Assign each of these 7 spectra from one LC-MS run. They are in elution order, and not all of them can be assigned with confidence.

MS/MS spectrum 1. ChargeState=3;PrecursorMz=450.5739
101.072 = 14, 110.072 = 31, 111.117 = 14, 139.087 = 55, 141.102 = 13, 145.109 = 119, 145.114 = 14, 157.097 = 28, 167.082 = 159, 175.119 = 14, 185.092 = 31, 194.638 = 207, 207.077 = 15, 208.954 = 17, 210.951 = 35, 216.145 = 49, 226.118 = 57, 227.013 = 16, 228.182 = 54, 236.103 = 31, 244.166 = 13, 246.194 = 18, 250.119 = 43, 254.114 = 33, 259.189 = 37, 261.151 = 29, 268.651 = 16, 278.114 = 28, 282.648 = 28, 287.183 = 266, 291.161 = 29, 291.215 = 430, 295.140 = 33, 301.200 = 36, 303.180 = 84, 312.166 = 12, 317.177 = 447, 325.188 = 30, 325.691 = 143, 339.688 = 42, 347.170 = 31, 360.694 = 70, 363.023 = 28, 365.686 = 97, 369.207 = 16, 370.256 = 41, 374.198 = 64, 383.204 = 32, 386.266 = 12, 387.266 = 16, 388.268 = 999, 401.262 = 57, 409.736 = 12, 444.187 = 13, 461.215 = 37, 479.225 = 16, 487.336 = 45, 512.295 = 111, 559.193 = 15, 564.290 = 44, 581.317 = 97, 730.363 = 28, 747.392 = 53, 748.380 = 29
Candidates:
  [iTRAQ4plex]-AAPQS[Phospho]PSVPK[iTRAQ4plex] (99%)
Molecular formula: C51[13C]6H97N14[15N]2O19P
Share of listed intensity explained: 57%
Interpreted peaks:
101.072 = 14 imm Q, 110.072 = 31 n/a, 111.117 = 14 n/a, 139.087 = 55 n/a, 141.102 = 13 n/a, 145.109 = 119 intact tag, 145.114 = 14 n/a, 157.097 = 28 internal PS-CO, 167.082 = 159 internal PS-H2O, 175.119 = 14 n/a, 185.092 = 31 internal PS, 194.638 = 207 y(2)²⁺, 207.077 = 15 n/a, 208.954 = 17 n/a, 210.951 = 35 n/a, 216.145 = 49 b(1), 226.118 = 57 internal PQ, 227.013 = 16 n/a, 228.182 = 54 n/a, 236.103 = 31 n/a, 244.166 = 13 n/a, 246.194 = 18 n/a, 250.119 = 43 n/a, 254.114 = 33 n/a, 259.189 = 37 a(2), 261.151 = 29 n/a, 268.651 = 16 n/a, 278.114 = 28 n/a, 282.648 = 28 n/a, 287.183 = 266 b(2), 291.161 = 29 n/a, 291.215 = 430 y(1), 295.140 = 33 n/a, 301.200 = 36 n/a, 303.180 = 84 n/a, 312.166 = 12 n/a, 317.177 = 447 n/a, 325.188 = 30 n/a, 325.691 = 143 n/a, 339.688 = 42 n/a, 347.170 = 31 n/a, 360.694 = 70 n/a, 363.023 = 28 n/a, 365.686 = 97 n/a, 369.207 = 16 n/a, 370.256 = 41 y(2)-H2O, 374.198 = 64 n/a, 383.204 = 32 n/a, 386.266 = 12 n/a, 387.266 = 16 n/a, 388.268 = 999 y(2), 401.262 = 57 n/a, 409.736 = 12 n/a, 444.187 = 13 n/a, 461.215 = 37 n/a, 479.225 = 16 n/a, 487.336 = 45 y(3), 512.295 = 111 b(4), 559.193 = 15 n/a, 564.290 = 44 n/a, 581.317 = 97 b(5)-H3PO4, 730.363 = 28 n/a, 747.392 = 53 n/a, 748.380 = 29 n/a

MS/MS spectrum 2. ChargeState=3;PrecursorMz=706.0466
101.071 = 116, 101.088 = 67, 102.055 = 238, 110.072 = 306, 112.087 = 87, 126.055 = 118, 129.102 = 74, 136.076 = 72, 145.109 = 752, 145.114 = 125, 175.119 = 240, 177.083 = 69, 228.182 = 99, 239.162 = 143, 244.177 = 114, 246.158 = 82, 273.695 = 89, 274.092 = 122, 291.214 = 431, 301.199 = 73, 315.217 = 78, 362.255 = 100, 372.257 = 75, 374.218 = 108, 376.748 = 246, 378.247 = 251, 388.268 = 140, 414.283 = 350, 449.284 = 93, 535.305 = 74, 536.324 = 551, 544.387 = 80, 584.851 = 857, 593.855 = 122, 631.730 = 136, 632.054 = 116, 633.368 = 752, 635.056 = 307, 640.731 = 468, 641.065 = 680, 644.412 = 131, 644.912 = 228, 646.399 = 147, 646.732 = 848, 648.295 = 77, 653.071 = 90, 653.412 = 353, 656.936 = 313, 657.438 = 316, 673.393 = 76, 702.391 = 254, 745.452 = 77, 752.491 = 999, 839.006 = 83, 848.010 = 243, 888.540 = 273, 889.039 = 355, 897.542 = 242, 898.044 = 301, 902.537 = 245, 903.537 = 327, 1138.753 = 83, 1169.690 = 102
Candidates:
  [iTRAQ4plex]-VAVVRT[Phospho]PPK[iTRAQ4plex]S[Phospho]PSASK[iTRAQ4plex] (85%)
  [iTRAQ4plex]-VAVVRT[Phospho]PPK[iTRAQ4plex]SPS[Phospho]ASK[iTRAQ4plex] (15%)
Molecular formula: C79[13C]9H156N23[15N]3O29P2
Share of listed intensity explained: 35%
Interpreted peaks (best match):
101.071 = 116 n/a, 101.088 = 67 n/a, 102.055 = 238 n/a, 110.072 = 306 n/a, 112.087 = 87 imm R-NH3, 126.055 = 118 n/a, 129.102 = 74 n/a, 136.076 = 72 n/a, 145.109 = 752 intact tag, 145.114 = 125 n/a, 175.119 = 240 n/a, 177.083 = 69 n/a, 228.182 = 99 n/a, 239.162 = 143 n/a, 244.177 = 114 b(1), 246.158 = 82 n/a, 273.695 = 89 n/a, 274.092 = 122 n/a, 291.214 = 431 y(1), 301.199 = 73 n/a, 315.217 = 78 b(2), 362.255 = 100 n/a, 372.257 = 75 n/a, 374.218 = 108 n/a, 376.748 = 246 b(6)-H3PO4²⁺, 378.247 = 251 y(2), 388.268 = 140 n/a, 414.283 = 350 b(3), 449.284 = 93 y(3), 535.305 = 74 n/a, 536.324 = 551 n/a, 544.387 = 80 n/a, 584.851 = 857 y(9)-H3PO4²⁺, 593.855 = 122 n/a, 631.730 = 136 n/a, 632.054 = 116 n/a, 633.368 = 752 y(5), 635.056 = 307 n/a, 640.731 = 468 n/a, 641.065 = 680 n/a, 644.412 = 131 n/a, 644.912 = 228 n/a, 646.399 = 147 n/a, 646.732 = 848 n/a, 648.295 = 77 n/a, 653.071 = 90 n/a, 653.412 = 353 n/a, 656.936 = 313 n/a, 657.438 = 316 n/a, 673.393 = 76 prec-H3PO4³⁺, 702.391 = 254 y(6)-H3PO4, 745.452 = 77 n/a, 752.491 = 999 b(6)-H3PO4, 839.006 = 83 n/a, 848.010 = 243 n/a, 888.540 = 273 n/a, 889.039 = 355 n/a, 897.542 = 242 n/a, 898.044 = 301 n/a, 902.537 = 245 n/a, 903.537 = 327 n/a, 1138.753 = 83 n/a, 1169.690 = 102 n/a

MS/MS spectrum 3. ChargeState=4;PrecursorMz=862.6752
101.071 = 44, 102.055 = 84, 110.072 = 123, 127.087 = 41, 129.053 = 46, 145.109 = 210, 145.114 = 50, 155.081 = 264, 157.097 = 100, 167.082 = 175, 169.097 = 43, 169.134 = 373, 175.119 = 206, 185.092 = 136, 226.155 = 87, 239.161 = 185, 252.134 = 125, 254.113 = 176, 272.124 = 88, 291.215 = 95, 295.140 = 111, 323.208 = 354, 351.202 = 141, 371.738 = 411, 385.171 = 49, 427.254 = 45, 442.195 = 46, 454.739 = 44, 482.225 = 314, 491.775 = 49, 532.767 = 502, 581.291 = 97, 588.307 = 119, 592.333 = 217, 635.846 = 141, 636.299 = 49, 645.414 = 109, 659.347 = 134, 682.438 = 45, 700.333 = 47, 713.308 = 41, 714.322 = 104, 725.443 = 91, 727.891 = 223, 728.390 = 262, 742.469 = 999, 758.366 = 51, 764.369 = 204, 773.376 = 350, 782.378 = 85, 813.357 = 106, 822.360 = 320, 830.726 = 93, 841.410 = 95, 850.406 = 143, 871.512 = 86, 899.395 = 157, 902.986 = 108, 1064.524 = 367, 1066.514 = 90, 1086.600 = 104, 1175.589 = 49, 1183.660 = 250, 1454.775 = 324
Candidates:
  [iTRAQ4plex]-YGGSVGSRSS[Phospho]PPATDPGPVPSSPSQEPPTK[iTRAQ4plex]R (60%)
  [iTRAQ4plex]-YGGSVGSRS[Phospho]SPPATDPGPVPSSPSQEPPTK[iTRAQ4plex]R (15%)
  [iTRAQ4plex]-YGGS[Phospho]VGSRSSPPATDPGPVPSSPSQEPPTK[iTRAQ4plex]R (10%)
Interpreted peaks (best match):
101.071 = 44 imm Q, 102.055 = 84 imm E, 110.072 = 123 n/a, 127.087 = 41 internal PG-CO, 129.053 = 46 n/a, 145.109 = 210 intact tag, 145.114 = 50 n/a, 155.081 = 264 internal PG, 157.097 = 100 internal VG, 167.082 = 175 internal PS-H2O, 169.097 = 43 internal PA, 169.134 = 373 n/a, 175.119 = 206 y(1), 185.092 = 136 internal PS, 226.155 = 87 n/a, 239.161 = 185 n/a, 252.134 = 125 internal PGP, 254.113 = 176 internal PSS-H2O, 272.124 = 88 internal PSS, 291.215 = 95 n/a, 295.140 = 111 n/a, 323.208 = 354 y(4)²⁺, 351.202 = 141 internal PGPV, 371.738 = 411 y(5)²⁺, 385.171 = 49 internal PATD, 427.254 = 45 y(6)-H2O²⁺, 442.195 = 46 internal PSQE, 454.739 = 44 b(8)²⁺, 482.225 = 314 internal PPATD, 491.775 = 49 y(7)-NH3²⁺, 532.767 = 502 b(10)-H3PO4²⁺, 581.291 = 97 b(11)-H3PO4²⁺, 588.307 = 119 n/a, 592.333 = 217 y(9)²⁺, 635.846 = 141 y(10)²⁺, 636.299 = 49 internal PSQEPP, 645.414 = 109 y(4), 659.347 = 134 n/a, 682.438 = 45 n/a, 700.333 = 47 n/a, 713.308 = 41 n/a, 714.322 = 104 b(13)²⁺, 725.443 = 91 y(5)-NH3, 727.891 = 223 y(12)²⁺, 728.390 = 262 y(12)²⁺ M+1, 742.469 = 999 y(5), 758.366 = 51 n/a, 764.369 = 204 n/a, 773.376 = 350 b(15)-H3PO4²⁺, 782.378 = 85 n/a, 813.357 = 106 b(15)-H2O²⁺, 822.360 = 320 b(15)²⁺, 830.726 = 93 n/a, 841.410 = 95 n/a, 850.406 = 143 b(17)-H3PO4²⁺, 871.512 = 86 y(6), 899.395 = 157 b(17)²⁺, 902.986 = 108 y(16)²⁺, 1064.524 = 367 b(10)-H3PO4, 1066.514 = 90 n/a, 1086.600 = 104 y(8), 1175.589 = 49 n/a, 1183.660 = 250 y(9), 1454.775 = 324 y(12)

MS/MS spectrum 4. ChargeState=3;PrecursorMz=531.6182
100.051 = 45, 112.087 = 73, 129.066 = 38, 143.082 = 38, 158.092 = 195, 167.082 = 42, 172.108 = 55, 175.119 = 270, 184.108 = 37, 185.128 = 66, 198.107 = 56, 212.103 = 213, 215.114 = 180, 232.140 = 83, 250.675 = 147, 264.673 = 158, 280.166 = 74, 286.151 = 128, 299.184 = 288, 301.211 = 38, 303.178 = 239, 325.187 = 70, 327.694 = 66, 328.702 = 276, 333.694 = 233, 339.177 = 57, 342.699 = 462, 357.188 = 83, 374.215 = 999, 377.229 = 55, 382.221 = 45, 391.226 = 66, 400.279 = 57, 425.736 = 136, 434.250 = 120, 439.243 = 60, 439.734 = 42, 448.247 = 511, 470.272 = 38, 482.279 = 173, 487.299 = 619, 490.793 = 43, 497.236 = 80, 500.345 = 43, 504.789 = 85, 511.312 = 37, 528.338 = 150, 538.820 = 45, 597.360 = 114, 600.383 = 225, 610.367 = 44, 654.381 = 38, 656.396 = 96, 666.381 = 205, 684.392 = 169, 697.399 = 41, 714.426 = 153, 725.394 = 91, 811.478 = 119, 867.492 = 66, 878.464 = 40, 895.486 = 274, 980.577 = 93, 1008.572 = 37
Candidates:
  [iTRAQ4plex]-RVQS[Phospho]SPNLLAAGR (90%)
  [iTRAQ4plex]-RVQSS[Phospho]PNLLAAGR (10%)
Molecular formula: C61[13C]3H114N22[15N]O22P
Share of listed intensity explained: 73%
Interpreted peaks (best match):
100.051 = 45 n/a, 112.087 = 73 imm R-NH3, 129.066 = 38 internal AG, 143.082 = 38 internal AA, 158.092 = 195 y(1)-NH3, 167.082 = 42 n/a, 172.108 = 55 n/a, 175.119 = 270 y(1), 184.108 = 37 internal PN-CO, 185.128 = 66 internal LA, 198.107 = 56 n/a, 212.103 = 213 internal PN, 215.114 = 180 y(2)-NH3, 232.140 = 83 y(2), 250.675 = 147 n/a, 264.673 = 158 b(3)²⁺, 280.166 = 74 n/a, 286.151 = 128 y(3)-NH3, 299.184 = 288 b(4)-H3PO4²⁺, 301.211 = 38 b(1), 303.178 = 239 y(3), 325.187 = 70 internal PNL, 327.694 = 66 n/a, 328.702 = 276 n/a, 333.694 = 233 n/a, 339.177 = 57 n/a, 342.699 = 462 b(5)-H3PO4²⁺, 357.188 = 83 y(4)-NH3, 374.215 = 999 y(4), 377.229 = 55 n/a, 382.221 = 45 n/a, 391.226 = 66 b(6)-H3PO4²⁺, 400.279 = 57 b(2), 425.736 = 136 n/a, 434.250 = 120 n/a, 439.243 = 60 n/a, 439.734 = 42 n/a, 448.247 = 511 b(7)-H3PO4²⁺, 470.272 = 38 y(5)-NH3, 482.279 = 173 n/a, 487.299 = 619 y(5), 490.793 = 43 n/a, 497.236 = 80 b(7)²⁺, 500.345 = 43 a(3), 504.789 = 85 b(8)-H3PO4²⁺, 511.312 = 37 b(3)-NH3, 528.338 = 150 b(3), 538.820 = 45 n/a, 597.360 = 114 b(4)-H3PO4, 600.383 = 225 y(6), 610.367 = 44 n/a, 654.381 = 38 n/a, 656.396 = 96 n/a, 666.381 = 205 n/a, 684.392 = 169 b(5)-H3PO4, 697.399 = 41 y(7)-NH3, 714.426 = 153 y(7), 725.394 = 91 n/a, 811.478 = 119 y(8), 867.492 = 66 n/a, 878.464 = 40 n/a, 895.486 = 274 b(7)-H3PO4, 980.577 = 93 n/a, 1008.572 = 37 b(8)-H3PO4

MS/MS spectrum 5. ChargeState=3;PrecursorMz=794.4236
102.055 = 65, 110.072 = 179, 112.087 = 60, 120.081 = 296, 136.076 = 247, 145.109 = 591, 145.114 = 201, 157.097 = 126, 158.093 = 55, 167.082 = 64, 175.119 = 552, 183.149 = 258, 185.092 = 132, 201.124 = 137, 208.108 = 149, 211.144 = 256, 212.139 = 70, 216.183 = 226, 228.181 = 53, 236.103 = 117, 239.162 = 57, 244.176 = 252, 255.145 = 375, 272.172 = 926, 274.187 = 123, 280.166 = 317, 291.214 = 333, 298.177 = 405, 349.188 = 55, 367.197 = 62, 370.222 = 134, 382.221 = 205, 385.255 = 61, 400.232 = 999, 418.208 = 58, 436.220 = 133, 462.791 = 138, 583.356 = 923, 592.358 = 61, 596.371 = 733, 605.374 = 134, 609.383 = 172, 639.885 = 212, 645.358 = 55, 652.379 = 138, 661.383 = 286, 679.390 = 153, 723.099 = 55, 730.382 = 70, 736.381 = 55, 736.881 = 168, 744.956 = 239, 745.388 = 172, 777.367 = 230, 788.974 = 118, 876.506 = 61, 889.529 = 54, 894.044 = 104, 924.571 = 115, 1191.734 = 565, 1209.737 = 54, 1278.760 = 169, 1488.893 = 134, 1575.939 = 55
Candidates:
  [iTRAQ4plex]-VSS[Phospho]PLSPLSPGIK[iTRAQ4plex]S[Phospho]PTIPR (85%)
  [iTRAQ4plex]-VS[Phospho]SPLSPLSPGIK[iTRAQ4plex]S[Phospho]PTIPR (15%)
Molecular formula: C95[13C]6H175N25[15N]2O34P2
Share of listed intensity explained: 69%
Interpreted peaks (best match):
102.055 = 65 n/a, 110.072 = 179 n/a, 112.087 = 60 imm R-NH3, 120.081 = 296 n/a, 136.076 = 247 n/a, 145.109 = 591 intact tag, 145.114 = 201 n/a, 157.097 = 126 internal SP-CO, 158.093 = 55 y(1)-NH3, 167.082 = 64 internal SP-H2O, 175.119 = 552 y(1), 183.149 = 258 internal PL-CO, 185.092 = 132 internal SP, 201.124 = 137 internal LS, 208.108 = 149 n/a, 211.144 = 256 internal PL, 212.139 = 70 n/a, 216.183 = 226 a(1), 228.181 = 53 n/a, 236.103 = 117 n/a, 239.162 = 57 n/a, 244.176 = 252 b(1), 255.145 = 375 y(2)-NH3, 272.172 = 926 y(2), 274.187 = 123 n/a, 280.166 = 317 internal PLS-H2O, 291.214 = 333 n/a, 298.177 = 405 internal PLS, 349.188 = 55 n/a, 367.197 = 62 n/a, 370.222 = 134 n/a, 382.221 = 205 n/a, 385.255 = 61 y(3), 400.232 = 999 b(3)-H3PO4, 418.208 = 58 n/a, 436.220 = 133 n/a, 462.791 = 138 y(7)-H3PO4²⁺, 583.356 = 923 y(5), 592.358 = 61 n/a, 596.371 = 733 y(10)-H3PO4²⁺, 605.374 = 134 n/a, 609.383 = 172 n/a, 639.885 = 212 y(11)-H3PO4²⁺, 645.358 = 55 y(10)²⁺, 652.379 = 138 y(6)-H3PO4, 661.383 = 286 n/a, 679.390 = 153 n/a, 723.099 = 55 n/a, 730.382 = 70 n/a, 736.381 = 55 n/a, 736.881 = 168 n/a, 744.956 = 239 y(13)-H3PO4²⁺, 745.388 = 172 n/a, 777.367 = 230 b(6)-H2O, 788.974 = 118 n/a, 876.506 = 61 n/a, 889.529 = 54 n/a, 894.044 = 104 n/a, 924.571 = 115 y(7)-H3PO4, 1191.734 = 565 y(10)-H3PO4, 1209.737 = 54 n/a, 1278.760 = 169 y(11)-H3PO4, 1488.893 = 134 y(13)-H3PO4, 1575.939 = 55 y(14)-H3PO4

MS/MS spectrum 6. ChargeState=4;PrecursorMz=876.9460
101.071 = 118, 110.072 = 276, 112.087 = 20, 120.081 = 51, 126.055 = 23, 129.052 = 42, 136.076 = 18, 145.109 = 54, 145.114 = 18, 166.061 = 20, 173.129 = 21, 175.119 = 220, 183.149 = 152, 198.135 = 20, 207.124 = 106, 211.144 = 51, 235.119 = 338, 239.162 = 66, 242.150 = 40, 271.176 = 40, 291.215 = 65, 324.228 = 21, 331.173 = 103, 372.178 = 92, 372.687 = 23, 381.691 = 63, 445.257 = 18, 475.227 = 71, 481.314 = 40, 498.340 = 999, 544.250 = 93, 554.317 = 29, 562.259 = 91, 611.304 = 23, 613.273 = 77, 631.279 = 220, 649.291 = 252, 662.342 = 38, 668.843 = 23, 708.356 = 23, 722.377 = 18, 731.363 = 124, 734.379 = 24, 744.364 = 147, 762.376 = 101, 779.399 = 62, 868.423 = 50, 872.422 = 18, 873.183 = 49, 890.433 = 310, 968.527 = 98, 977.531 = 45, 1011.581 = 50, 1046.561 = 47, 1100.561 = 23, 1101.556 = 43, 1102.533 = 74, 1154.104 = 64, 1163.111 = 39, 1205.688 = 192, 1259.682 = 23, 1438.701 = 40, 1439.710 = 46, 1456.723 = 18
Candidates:
  [iTRAQ4plex]-ADSGSSLQPLPHHPFNFRS[Phospho]PPPTLSDPILR (90%)
Molecular formula: C152[13C]3H239N43[15N]O47P
Share of listed intensity explained: 80%
Interpreted peaks:
101.071 = 118 imm Q, 110.072 = 276 imm H, 112.087 = 20 imm R-NH3, 120.081 = 51 imm F, 126.055 = 23 n/a, 129.052 = 42 n/a, 136.076 = 18 n/a, 145.109 = 54 intact tag, 145.114 = 18 n/a, 166.061 = 20 n/a, 173.129 = 21 n/a, 175.119 = 220 y(1), 183.149 = 152 internal PL-CO, 198.135 = 20 n/a, 207.124 = 106 internal PH-CO, 211.144 = 51 internal PL, 235.119 = 338 internal PH, 239.162 = 66 n/a, 242.150 = 40 internal LQ, 271.176 = 40 y(2)-NH3, 291.215 = 65 n/a, 324.228 = 21 internal PIL, 331.173 = 103 b(2), 372.178 = 92 internal PHH, 372.687 = 23 n/a, 381.691 = 63 n/a, 445.257 = 18 internal PLPH, 475.227 = 71 b(4), 481.314 = 40 y(4)-NH3, 498.340 = 999 y(4), 544.250 = 93 b(5)-H2O, 554.317 = 29 n/a, 562.259 = 91 b(5), 611.304 = 23 internal PPTLSD, 613.273 = 77 n/a, 631.279 = 220 b(6)-H2O, 649.291 = 252 b(6), 662.342 = 38 internal PFNFR, 668.843 = 23 n/a, 708.356 = 23 n/a, 722.377 = 18 n/a, 731.363 = 124 n/a, 734.379 = 24 a(7), 744.364 = 147 b(7)-H2O, 762.376 = 101 b(7), 779.399 = 62 n/a, 868.423 = 50 n/a, 872.422 = 18 b(8)-H2O, 873.183 = 49 n/a, 890.433 = 310 b(8), 968.527 = 98 y(17)-H3PO4²⁺, 977.531 = 45 n/a, 1011.581 = 50 y(9), 1046.561 = 47 n/a, 1100.561 = 23 b(10), 1101.556 = 43 b(19)-H3PO4²⁺, 1102.533 = 74 n/a, 1154.104 = 64 y(20)-H3PO4²⁺, 1163.111 = 39 n/a, 1205.688 = 192 y(11), 1259.682 = 23 n/a, 1438.701 = 40 n/a, 1439.710 = 46 n/a, 1456.723 = 18 n/a

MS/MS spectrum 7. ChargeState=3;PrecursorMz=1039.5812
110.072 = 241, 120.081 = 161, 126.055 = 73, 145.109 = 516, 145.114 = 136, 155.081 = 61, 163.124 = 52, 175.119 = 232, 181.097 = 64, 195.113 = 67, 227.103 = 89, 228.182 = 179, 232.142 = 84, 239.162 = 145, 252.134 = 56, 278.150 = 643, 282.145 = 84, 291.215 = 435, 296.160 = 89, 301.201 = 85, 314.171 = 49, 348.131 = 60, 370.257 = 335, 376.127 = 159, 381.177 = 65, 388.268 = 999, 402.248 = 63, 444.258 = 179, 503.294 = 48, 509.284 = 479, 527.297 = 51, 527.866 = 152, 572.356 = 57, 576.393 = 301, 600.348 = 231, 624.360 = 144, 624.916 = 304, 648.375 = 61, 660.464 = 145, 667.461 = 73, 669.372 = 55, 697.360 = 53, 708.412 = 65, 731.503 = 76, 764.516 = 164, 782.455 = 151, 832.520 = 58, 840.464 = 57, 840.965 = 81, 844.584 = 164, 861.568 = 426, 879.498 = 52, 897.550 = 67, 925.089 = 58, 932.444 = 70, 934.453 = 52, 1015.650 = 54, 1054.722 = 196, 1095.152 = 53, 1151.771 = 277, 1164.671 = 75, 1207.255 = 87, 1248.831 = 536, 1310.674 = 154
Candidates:
  [iTRAQ4plex]-SPPTPT[Phospho]ALLS[Phospho]PTK[iTRAQ4plex]EPPPLLAK[iTRAQ4plex]PK[iTRAQ4plex] (60%)
  [iTRAQ4plex]-SPPT[Phospho]PTALLS[Phospho]PTK[iTRAQ4plex]EPPPLLAK[iTRAQ4plex]PK[iTRAQ4plex] (20%)
  [iTRAQ4plex]-SPPTPT[Phospho]ALLSPT[Phospho]K[iTRAQ4plex]EPPPLLAK[iTRAQ4plex]PK[iTRAQ4plex] (10%)
  [iTRAQ4plex]-SPPT[Phospho]PT[Phospho]ALLSPTK[iTRAQ4plex]EPPPLLAK[iTRAQ4plex]PK[iTRAQ4plex] (5%)
Interpreted peaks (best match):
110.072 = 241 n/a, 120.081 = 161 n/a, 126.055 = 73 n/a, 145.109 = 516 intact tag, 145.114 = 136 n/a, 155.081 = 61 n/a, 163.124 = 52 n/a, 175.119 = 232 n/a, 181.097 = 64 n/a, 195.113 = 67 internal PP, 227.103 = 89 internal EP, 228.182 = 179 n/a, 232.142 = 84 b(1), 239.162 = 145 n/a, 252.134 = 56 n/a, 278.150 = 643 internal PPT-H2O, 282.145 = 84 n/a, 291.215 = 435 y(1), 296.160 = 89 internal PPT, 301.201 = 85 a(2), 314.171 = 49 n/a, 348.131 = 60 n/a, 370.257 = 335 y(2)-H2O, 376.127 = 159 n/a, 381.177 = 65 n/a, 388.268 = 999 y(2), 402.248 = 63 internal K[iTRAQ4plex]E, 444.258 = 179 n/a, 503.294 = 48 internal TK[iTRAQ4plex]E, 509.284 = 479 b(4)-H2O, 527.297 = 51 b(4), 527.866 = 152 y(7)²⁺, 572.356 = 57 n/a, 576.393 = 301 y(8)²⁺, 600.348 = 231 internal PTK[iTRAQ4plex]E, 624.360 = 144 n/a, 624.916 = 304 y(9)²⁺, 648.375 = 61 n/a, 660.464 = 145 y(3), 667.461 = 73 internal PLLAK[iTRAQ4plex], 669.372 = 55 n/a, 697.360 = 53 n/a, 708.412 = 65 n/a, 731.503 = 76 y(4), 764.516 = 164 internal PPLLAK[iTRAQ4plex], 782.455 = 151 n/a, 832.520 = 58 n/a, 840.464 = 57 n/a, 840.965 = 81 n/a, 844.584 = 164 y(5), 861.568 = 426 n/a, 879.498 = 52 n/a, 897.550 = 67 n/a, 925.089 = 58 n/a, 932.444 = 70 n/a, 934.453 = 52 n/a, 1015.650 = 54 y(15)-H3PO4²⁺, 1054.722 = 196 y(7), 1095.152 = 53 n/a, 1151.771 = 277 y(8), 1164.671 = 75 n/a, 1207.255 = 87 n/a, 1248.831 = 536 y(9), 1310.674 = 154 n/a

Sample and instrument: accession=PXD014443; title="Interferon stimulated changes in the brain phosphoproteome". Taxonomy: Mus musculus. The sample: material: primary astrocytes; extract: singly phosphorylated peptides; fraction: 2. The proteins had been digested by trypsin. Instrument | Q Exactive.